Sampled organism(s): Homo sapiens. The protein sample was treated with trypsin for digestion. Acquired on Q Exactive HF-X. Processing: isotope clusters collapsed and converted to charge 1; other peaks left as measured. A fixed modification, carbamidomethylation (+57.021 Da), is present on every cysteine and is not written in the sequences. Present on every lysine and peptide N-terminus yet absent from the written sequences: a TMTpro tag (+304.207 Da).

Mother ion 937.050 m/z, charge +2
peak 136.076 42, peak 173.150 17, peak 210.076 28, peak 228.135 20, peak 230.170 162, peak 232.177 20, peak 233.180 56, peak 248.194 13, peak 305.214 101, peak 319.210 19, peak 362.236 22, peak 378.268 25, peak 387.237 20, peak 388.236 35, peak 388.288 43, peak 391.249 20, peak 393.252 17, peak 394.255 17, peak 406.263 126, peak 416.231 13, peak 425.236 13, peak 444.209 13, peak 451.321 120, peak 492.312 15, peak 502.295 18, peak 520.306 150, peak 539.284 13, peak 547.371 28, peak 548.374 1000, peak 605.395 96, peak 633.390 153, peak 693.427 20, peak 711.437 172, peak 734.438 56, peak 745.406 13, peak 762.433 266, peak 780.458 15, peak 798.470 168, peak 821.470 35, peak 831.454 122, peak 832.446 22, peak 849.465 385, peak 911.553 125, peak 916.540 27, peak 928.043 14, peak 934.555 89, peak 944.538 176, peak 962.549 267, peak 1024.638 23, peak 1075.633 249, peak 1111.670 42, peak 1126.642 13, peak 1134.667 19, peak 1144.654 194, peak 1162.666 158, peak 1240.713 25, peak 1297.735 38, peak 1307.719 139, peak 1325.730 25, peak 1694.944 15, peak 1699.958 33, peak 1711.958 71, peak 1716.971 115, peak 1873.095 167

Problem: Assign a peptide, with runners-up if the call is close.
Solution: TNLESILSYPK
Chance of being right: 99%
Other candidates: -

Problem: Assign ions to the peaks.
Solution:
  548.374 y2
  849.465 b5
  962.549 b6
  762.433 b4
  1075.633 b7
  1144.654 b8-H2O
  944.538 b6-H2O
  711.437 y3
  798.470 y4
  1873.095 parent
  1162.666 b8
  633.390 b3
  520.306 b2
  1307.719 b9-H2O
  406.263 b1
  911.553 y5
  831.454 b5-H2O
  451.321 y1
  305.214 tag ion
  605.395 a3
  934.555 a6
  734.438 a4
  1111.670 y7
  136.076 immonium Y
  1297.735 a9
  821.470 a5
  1325.730 b9
  378.268 a1
  1240.713 y8
  1024.638 y6
  832.446 b5-NH3
  228.135 int NL
  693.427 y3-H2O
  1134.667 a8
  502.295 b2-H2O
  780.458 y4-H2O
  492.312 a2
  928.043 parent-H2O^2
  444.209 int NLES
  745.406 b4-NH3

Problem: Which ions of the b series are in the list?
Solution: b1, b2, b3, b4, b5, b6, b7, b8 and b9.

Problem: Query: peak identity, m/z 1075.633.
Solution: The peak at m/z 1075.633 is the ion b7, which here means the first 7 residues (TNLESIL), charge 1+.

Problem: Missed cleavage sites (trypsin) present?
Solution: No.

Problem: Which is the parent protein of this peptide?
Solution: Plasma protease C1 inhibitor (SERPING1, P05155), residues 191 to 201.